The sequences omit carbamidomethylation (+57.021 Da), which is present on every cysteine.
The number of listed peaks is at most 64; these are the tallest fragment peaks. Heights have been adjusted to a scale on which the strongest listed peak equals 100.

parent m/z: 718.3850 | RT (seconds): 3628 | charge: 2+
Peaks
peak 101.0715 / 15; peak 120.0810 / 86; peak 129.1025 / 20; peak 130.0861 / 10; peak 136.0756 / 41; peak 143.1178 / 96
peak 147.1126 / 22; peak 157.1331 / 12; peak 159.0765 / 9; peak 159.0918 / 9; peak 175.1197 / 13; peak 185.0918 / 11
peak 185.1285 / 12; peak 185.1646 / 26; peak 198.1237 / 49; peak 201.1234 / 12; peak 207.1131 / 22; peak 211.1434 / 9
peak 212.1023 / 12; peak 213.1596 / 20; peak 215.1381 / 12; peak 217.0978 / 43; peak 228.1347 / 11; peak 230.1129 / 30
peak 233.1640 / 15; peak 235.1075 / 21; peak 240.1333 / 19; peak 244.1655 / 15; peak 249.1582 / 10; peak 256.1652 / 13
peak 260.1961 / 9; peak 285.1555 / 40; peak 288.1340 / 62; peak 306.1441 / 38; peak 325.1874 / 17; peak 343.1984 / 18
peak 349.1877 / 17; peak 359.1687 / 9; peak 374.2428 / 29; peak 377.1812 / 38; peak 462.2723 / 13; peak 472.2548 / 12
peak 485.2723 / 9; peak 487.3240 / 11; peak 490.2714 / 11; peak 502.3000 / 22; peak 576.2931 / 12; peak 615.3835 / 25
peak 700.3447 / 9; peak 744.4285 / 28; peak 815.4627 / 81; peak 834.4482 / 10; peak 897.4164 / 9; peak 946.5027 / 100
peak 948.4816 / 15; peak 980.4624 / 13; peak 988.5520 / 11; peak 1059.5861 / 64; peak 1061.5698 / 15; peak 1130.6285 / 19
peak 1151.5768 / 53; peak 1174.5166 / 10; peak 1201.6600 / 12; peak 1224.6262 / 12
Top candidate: FSAALMAEIQGGLK (prob. 0.99)
Modifications: none | Error: +0.9 ppm | Protein match: L-lactate dehydrogenase (PSYICH_LOCUS1079, A0A9P0CGD2) | Position in protein: 318-331 | Species: Psylliodes chrysocephalus | Measured neutral mass: 1434.755 Da | Order not fixed by the main ion series: F1-S2
Explained peaks:
- imm. Q, 101.0715
- imm. F, 120.0810
- y1-H2O, 129.1025
- y1-NH3, 130.0861
- y1, 147.1126
- internal AL-CO, 157.1331
- internal SA, 159.0765
- internal AL, 185.1285
- a2, 207.1131
- internal SAA-H2O, 212.1023
- b2-H2O, 217.0978
- internal GGL, 228.1347
- internal SAA, 230.1129
- b2, 235.1075
- internal AAL, 256.1652
- y2, 260.1961
- b3-H2O, 288.1340
- b3, 306.1441
- internal SAAL, 343.1984
- a4, 349.1877
- b4-H2O, 359.1687
- y4, 374.2428
- b4, 377.1812
- a5, 462.2723
- b5-H2O, 472.2548
- y5-NH3, 485.2723
- b5, 490.2714
- y5, 502.3000
- y6, 615.3835
- y7, 744.4285
- y8, 815.4627
- y9, 946.5027
- y10, 1059.5861
- y11, 1130.6285
- y12, 1201.6600

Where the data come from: The origin of the sample is Psylliodes chrysocephalus. The sample: material: whole body, adult females (pool of 4). Protease for the digest: trypsin. Instrument used: Q Exactive. Fragmentation used: HCD.